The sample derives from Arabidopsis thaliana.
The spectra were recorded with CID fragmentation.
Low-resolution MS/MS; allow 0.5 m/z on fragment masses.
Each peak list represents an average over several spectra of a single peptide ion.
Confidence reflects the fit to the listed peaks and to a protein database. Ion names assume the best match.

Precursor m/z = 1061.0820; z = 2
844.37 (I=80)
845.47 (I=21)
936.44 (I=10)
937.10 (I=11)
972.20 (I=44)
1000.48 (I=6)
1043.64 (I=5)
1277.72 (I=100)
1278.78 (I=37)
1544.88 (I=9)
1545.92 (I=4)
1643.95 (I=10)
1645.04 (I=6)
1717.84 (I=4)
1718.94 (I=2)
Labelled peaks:
- 844.37: y8
- 1000.48: y10 +GV
- 1717.84: y16
- 1277.72: b9
- 1544.88: b12 +PAV
- 1643.95: b13 +V
- 1278.78: b9+i
- 1545.92: b12+i
- 1645.04: b13+i
- 1718.94: y16+i
Candidates, best first: {"(itraq8)-VLLQDFTGVPAVVDLAC(cam)": "probable, 90%"}
Mods: an iTRAQ 8-plex tag on the N-terminus and carbamidomethylation on C17
Formula: C89[13C]7H157N22[15N]O28S
Theoretical neutral mass: 2120.1494 Da
Intensity explained: 74%
Order not fixed by the main ion series: L2-T7, G8-V9, P10-V12, D14-C17